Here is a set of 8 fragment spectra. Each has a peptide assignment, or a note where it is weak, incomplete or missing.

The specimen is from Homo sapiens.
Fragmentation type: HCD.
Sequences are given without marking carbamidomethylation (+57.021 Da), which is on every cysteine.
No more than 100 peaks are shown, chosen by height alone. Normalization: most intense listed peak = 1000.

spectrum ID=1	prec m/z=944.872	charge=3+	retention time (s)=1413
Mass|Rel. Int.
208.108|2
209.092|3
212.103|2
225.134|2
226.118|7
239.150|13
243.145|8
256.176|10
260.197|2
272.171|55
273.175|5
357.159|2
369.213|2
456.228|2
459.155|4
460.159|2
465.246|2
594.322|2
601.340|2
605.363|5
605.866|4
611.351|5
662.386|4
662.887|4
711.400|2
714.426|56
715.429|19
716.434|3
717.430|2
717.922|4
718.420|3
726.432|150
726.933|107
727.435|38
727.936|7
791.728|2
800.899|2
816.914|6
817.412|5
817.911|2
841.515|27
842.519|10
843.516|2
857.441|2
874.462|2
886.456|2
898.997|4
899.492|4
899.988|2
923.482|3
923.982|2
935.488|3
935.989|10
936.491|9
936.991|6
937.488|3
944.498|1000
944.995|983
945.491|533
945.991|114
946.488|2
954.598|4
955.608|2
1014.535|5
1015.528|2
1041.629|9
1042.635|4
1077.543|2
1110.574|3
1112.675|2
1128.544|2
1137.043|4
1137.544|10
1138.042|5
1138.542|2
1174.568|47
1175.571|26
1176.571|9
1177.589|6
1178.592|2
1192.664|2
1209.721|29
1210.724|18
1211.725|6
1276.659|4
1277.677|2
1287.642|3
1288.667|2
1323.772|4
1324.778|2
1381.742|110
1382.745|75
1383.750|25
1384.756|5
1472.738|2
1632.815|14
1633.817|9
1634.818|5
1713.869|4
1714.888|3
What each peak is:
212.103	internal-NP
226.118	internal-GPA
243.145	internal-KN
260.197	y2
369.213	internal-PASL
605.363	y12^2+
605.866	y12^2+ isotope
662.386	y13^2+
662.887	y13^2+ isotope
717.922	y14-NH3^2+
718.420	y14-NH3^2+ isotope
726.432	y14^2+
726.933	y14^2+ isotope
727.435	y14^2+ 2nd isotope
727.936	y14^2+ 3rd isotope
841.515	y8
842.519	y8 isotope
843.516	y8 2nd isotope
954.598	y9
955.608	y9 isotope
1041.629	y10
1042.635	y10 isotope
1112.675	y11
1209.721	y12
1210.724	y12 isotope
1211.725	y12 2nd isotope
1323.772	y13
1324.778	y13 isotope
1381.742	b13
1382.745	b13 isotope
1383.750	b13 2nd isotope
1384.756	b13 3rd isotope
Interpretation: [Acetyl]-GKKQEGPATQVSKKNPASLPLTQAALK (prob. 90%)
Calculated monoisotopic mass: 2831.5869 Da
Source protein: Treacle protein (TCOF1, Q13428)
Position in protein: 1052-1078
Species: Homo sapiens
Measured neutral mass: 2831.594 Da

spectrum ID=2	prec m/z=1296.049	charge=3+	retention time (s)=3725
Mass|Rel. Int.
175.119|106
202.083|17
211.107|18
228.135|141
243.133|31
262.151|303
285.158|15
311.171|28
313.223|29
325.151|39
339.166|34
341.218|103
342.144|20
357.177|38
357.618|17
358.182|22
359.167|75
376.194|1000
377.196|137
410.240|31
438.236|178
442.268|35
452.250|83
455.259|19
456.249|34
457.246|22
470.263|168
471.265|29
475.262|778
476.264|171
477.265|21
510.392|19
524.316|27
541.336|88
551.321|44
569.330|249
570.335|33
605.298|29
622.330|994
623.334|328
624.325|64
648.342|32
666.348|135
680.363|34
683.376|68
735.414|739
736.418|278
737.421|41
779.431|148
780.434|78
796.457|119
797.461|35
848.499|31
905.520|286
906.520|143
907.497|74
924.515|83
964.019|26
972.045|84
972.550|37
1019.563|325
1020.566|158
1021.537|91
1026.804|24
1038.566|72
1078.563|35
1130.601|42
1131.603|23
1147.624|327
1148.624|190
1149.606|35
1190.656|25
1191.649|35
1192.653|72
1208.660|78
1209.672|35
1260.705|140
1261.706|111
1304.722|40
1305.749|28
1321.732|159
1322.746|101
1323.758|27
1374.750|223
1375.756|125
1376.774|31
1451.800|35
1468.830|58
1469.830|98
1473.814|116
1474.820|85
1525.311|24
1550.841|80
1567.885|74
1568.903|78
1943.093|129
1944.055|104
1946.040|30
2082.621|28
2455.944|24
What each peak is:
175.119	y1
202.083	internal-NS
228.135	internal-NL
243.133	internal-EL
262.151	y2
285.158	internal-NGI
358.182	y3-H2O
359.167	y3-NH3
376.194	y3
377.196	y3 isotope
455.259	internal-VNLQ
456.249	internal-LEVN
475.262	y4
476.264	y4 isotope
477.265	y4 2nd isotope
605.298	y5-NH3
622.330	y5
623.334	y5 isotope
735.414	y6
736.418	y6 isotope
737.421	y6 2nd isotope
848.499	y7
905.520	y8
906.520	y8 isotope
964.019	y17-NH3^2+
972.045	b16^2+
972.550	b16^2+ isotope
1019.563	y9
1020.566	y9 isotope
1130.601	y10-NH3
1131.603	y10-NH3 isotope
1147.624	y10
1148.624	y10 isotope
1260.705	y11
1261.706	y11 isotope
1304.722	b22-H2O^2+
1374.750	y12
1375.756	y12 isotope
1473.814	y13
1474.820	y13 isotope
1943.093	b16
1944.055	y17
Interpretation: [Acetyl]-AELVPRLFRAVCKFRGDLLEVNLQNGILFVNSR (prob. 90%)
Calculated monoisotopic mass: 3885.1200 Da
Source protein: Protocadherin alpha-7 (PCDHA7, Q9UN72)
Position in protein: 57-89
Species: Homo sapiens
Measured neutral mass: 3885.125 Da

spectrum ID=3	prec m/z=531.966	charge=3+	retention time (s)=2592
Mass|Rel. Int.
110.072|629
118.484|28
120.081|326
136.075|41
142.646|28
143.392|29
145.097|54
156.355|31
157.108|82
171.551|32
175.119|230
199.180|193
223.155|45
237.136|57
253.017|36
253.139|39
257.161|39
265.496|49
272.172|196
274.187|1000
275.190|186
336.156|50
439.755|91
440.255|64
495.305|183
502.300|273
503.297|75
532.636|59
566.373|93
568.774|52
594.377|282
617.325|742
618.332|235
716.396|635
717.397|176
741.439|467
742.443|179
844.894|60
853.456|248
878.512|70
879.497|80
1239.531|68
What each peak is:
110.072	imm H
120.081	imm F
157.108	y1-H2O
175.119	y1
237.136	b2-NH3
257.161	y2-NH3
274.187	y2
275.190	y2 isotope
439.755	b7^2+
440.255	b7^2+ isotope
495.305	b4
502.300	y4
594.377	b5
617.325	y5
618.332	y5 isotope
716.396	y6
717.397	y6 isotope
741.439	b6
742.443	b6 isotope
853.456	y7
878.512	b7
Interpretation: RPLQVFHVDVEVR (prob. 99%)
Calculated monoisotopic mass: 1592.8787 Da
Measured neutral mass: 1592.876 Da

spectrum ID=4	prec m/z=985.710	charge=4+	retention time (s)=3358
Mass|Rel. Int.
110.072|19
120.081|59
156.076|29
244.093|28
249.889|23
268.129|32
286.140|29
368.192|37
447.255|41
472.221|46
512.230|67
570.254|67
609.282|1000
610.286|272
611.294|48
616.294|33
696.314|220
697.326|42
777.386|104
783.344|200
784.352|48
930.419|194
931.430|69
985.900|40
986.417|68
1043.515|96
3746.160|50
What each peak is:
110.072	imm H
120.081	imm F
156.076	y1
244.093	internal-QD
268.129	internal-PTS-H2O
286.140	internal-PTS
368.192	internal-PAAQ
512.230	y4
609.282	y5
610.286	y5 isotope
611.294	y5 2nd isotope
696.314	y6
783.344	y7
784.352	y7 isotope
930.419	y8
931.430	y8 isotope
1043.515	y9
Interpretation: GEDSTSTGELQPMPTSPGVDLQSPAAQDVLFSSPPQMH isolated at M+1 (prob. 60%)
Measured neutral mass: 3938.811 Da (M+1 peak)

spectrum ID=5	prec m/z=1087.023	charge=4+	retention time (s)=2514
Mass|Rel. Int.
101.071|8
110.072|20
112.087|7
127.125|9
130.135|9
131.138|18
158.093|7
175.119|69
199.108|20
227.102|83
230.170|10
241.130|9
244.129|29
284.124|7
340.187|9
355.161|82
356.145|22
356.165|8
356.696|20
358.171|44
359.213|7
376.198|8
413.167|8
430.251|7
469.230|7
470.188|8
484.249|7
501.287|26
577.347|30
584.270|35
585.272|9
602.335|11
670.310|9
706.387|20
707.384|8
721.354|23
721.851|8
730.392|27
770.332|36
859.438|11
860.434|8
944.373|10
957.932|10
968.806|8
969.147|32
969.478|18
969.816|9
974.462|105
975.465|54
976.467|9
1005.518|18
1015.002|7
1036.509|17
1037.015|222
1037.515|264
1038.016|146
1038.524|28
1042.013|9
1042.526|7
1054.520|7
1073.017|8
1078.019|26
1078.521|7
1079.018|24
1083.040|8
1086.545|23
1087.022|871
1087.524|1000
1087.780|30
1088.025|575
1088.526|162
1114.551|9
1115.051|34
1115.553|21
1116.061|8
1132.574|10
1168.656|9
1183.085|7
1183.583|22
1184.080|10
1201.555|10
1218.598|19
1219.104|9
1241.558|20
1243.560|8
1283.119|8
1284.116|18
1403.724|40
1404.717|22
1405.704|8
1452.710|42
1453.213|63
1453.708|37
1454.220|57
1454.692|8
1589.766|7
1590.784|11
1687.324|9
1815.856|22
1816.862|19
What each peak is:
101.071	imm Q
110.072	imm H
112.087	imm R-NH3
158.093	y1-NH3
175.119	y1
968.806	y26^3+
1036.509	y18^2+
1087.022	parent^4+
1114.551	y20^2+
1168.656	y10
1183.085	y21^2+
1218.598	y22^2+
1219.104	y22^2+ isotope
1283.119	y23^2+
1452.710	y26^2+
1453.213	y26^2+ isotope
1453.708	y26^2+ 2nd isotope
1454.220	y26^2+ 3rd isotope
Interpretation: TKEAATQEDPEQLPELEAHGVSESEGEERPVAEEEILLR (prob. 60%)
Measured neutral mass: 4344.063 Da

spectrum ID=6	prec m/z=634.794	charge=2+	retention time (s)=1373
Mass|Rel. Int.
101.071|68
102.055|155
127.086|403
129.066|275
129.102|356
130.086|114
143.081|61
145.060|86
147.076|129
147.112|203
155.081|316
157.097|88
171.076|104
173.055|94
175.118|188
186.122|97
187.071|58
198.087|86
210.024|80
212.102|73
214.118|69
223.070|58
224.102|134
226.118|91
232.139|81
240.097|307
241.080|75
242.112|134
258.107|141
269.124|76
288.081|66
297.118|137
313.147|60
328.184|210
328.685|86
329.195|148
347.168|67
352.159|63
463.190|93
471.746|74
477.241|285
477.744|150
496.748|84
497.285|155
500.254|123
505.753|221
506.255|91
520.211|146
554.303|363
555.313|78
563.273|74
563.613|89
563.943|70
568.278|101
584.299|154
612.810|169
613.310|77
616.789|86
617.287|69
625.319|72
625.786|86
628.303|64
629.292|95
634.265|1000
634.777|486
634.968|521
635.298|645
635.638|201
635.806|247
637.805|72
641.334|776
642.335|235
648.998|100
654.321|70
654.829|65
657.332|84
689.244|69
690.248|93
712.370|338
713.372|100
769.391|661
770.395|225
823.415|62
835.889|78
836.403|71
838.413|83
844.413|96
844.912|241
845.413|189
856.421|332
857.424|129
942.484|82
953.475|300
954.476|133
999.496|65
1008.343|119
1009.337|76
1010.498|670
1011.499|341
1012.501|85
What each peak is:
101.071	imm Q
102.055	a1
127.086	internal-GP-CO
129.066	internal-GA
145.060	internal-SG
155.081	internal-GP
175.118	y1
224.102	internal-GPS-H2O
226.118	internal-GPA
240.097	b2-H2O
241.080	b2-NH3
242.112	internal-GPS
258.107	b2
297.118	b3-H2O
313.147	internal-PSGA
329.195	y3
477.241	y11^2+
477.744	y11^2+ isotope
496.748	y12-H2O^2+
497.285	y5
505.753	y12^2+
506.255	y12^2+ isotope
554.303	y6
625.786	parent-NH3^2+
641.334	y7
642.335	y7 isotope
712.370	y8
713.372	y8 isotope
769.391	y9
770.395	y9 isotope
838.413	y10-H2O
856.421	y10
857.424	y10 isotope
953.475	y11
954.476	y11 isotope
1010.498	y12
1011.499	y12 isotope
1012.501	y12 2nd isotope
Interpretation: EQGPSGASGPAGPR isolated at M+1 (prob. 90%)
Calculated monoisotopic mass: 1266.5953 Da
Source protein: Collagen alpha-1(I) chain (COL1A1, P02452)
Position in protein: 1128-1141
Species: Homo sapiens
Measured neutral mass: 1267.573 Da (M+1 peak)

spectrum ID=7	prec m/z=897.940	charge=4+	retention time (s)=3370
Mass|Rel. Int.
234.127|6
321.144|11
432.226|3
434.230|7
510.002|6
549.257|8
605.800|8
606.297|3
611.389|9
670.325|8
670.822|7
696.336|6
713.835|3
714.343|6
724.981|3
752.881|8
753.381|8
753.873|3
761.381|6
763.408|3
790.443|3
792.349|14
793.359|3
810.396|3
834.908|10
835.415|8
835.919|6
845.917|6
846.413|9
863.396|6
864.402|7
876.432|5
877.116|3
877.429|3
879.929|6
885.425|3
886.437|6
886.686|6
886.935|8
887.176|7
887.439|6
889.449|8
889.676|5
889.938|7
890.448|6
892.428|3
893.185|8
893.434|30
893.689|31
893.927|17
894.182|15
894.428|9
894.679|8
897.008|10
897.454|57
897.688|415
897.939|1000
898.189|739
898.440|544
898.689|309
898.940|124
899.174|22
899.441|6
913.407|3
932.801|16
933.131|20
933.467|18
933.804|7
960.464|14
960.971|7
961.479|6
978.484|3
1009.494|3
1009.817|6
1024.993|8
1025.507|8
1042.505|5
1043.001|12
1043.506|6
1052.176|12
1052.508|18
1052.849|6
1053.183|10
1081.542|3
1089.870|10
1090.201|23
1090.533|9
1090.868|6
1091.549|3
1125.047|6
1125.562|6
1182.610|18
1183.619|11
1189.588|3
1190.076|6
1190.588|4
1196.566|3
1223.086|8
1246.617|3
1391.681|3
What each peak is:
432.226	y3
696.336	y12^2+
752.881	y13^2+
753.381	y13^2+ isotope
810.396	y14^2+
845.917	y15^2+
846.413	b8-H2O
893.434	parent-H2O^4+
893.689	parent-NH3^4+
897.939	parent^4+
898.189	parent^4+ isotope
898.440	parent^4+ 2nd isotope
898.689	parent^4+ 3rd isotope
932.801	y25^3+
933.131	y25^3+ isotope
933.467	y25^3+ 2nd isotope
933.804	y25^3+ 3rd isotope
960.464	y17^2+
960.971	y17^2+ isotope
961.479	y17^2+ 2nd isotope
1024.993	y18^2+
1043.001	b19^2+
1043.506	b19^2+ isotope
1052.176	y28^3+
1052.508	y28^3+ isotope
1052.849	y28^3+ 2nd isotope
1053.183	y28^3+ 3rd isotope
1081.542	y19^2+
1089.870	y29^3+
1090.201	y29^3+ isotope
1090.533	y29^3+ 2nd isotope
1090.868	y29^3+ 3rd isotope
1125.047	y20^2+
Interpretation: ALHLENDAPHLESLETQADLGQDLDSSKEQER (prob. 60%)
Measured neutral mass: 3587.731 Da

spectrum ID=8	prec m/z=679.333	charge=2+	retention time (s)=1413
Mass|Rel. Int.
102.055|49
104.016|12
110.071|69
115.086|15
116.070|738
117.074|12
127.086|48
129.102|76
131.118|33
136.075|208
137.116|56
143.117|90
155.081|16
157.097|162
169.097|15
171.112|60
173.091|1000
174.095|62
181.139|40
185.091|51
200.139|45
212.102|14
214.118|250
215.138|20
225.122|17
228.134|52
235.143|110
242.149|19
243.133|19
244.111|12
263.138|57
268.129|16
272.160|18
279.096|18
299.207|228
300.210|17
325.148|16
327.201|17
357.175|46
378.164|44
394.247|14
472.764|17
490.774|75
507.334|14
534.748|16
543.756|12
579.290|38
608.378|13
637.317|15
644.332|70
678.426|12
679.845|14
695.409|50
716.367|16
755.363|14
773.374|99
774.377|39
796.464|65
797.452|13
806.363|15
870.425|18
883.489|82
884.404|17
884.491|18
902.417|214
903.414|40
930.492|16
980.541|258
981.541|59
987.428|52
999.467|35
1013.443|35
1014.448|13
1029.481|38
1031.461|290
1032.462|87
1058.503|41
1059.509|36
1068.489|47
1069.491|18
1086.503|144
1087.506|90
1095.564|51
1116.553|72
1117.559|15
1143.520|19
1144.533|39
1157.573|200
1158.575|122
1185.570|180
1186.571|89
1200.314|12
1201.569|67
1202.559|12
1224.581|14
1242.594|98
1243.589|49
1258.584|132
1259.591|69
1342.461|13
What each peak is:
102.055	imm E
116.070	y1
117.074	y1 isotope
129.102	a2
143.117	internal-GL-CO
155.081	y2-H2O
157.097	b2
171.112	internal-GL
173.091	y2
174.095	y2 isotope
214.118	b3
215.138	internal-LE-CO
225.122	internal-LE-H2O
228.134	internal-GGL
243.133	internal-LE
272.160	y3
299.207	a4
300.210	a4 isotope
327.201	b4
357.175	internal-GGLE
534.748	b10-H2O^2+
543.756	b10^2+
644.332	y6
755.363	y7-H2O
773.374	y7
774.377	y7 isotope
870.425	b8
884.404	y8-H2O
902.417	y8
903.414	y8 isotope
999.467	b9
1013.443	y9-H2O
1014.448	y9-H2O isotope
1031.461	y9
1032.462	y9 isotope
1058.503	a10
1059.509	a10 isotope
1068.489	b10-H2O
1069.491	b10-H2O isotope
1086.503	b10
1087.506	b10 isotope
1144.533	y10
1157.573	a11
1158.575	a11 isotope
1185.570	b11
1186.571	b11 isotope
1201.569	y11
1224.581	b12-H2O
1242.594	b12
1243.589	b12 isotope
1258.584	y12
1259.591	y12 isotope
Interpretation: VGGLEEERESVGP (prob. 99%)
Calculated monoisotopic mass: 1356.6521 Da
Source protein: Amyloid beta precursor like protein 2 (APLP2, Q06481)
Position in protein: 671-683
Species: Homo sapiens
Measured neutral mass: 1356.651 Da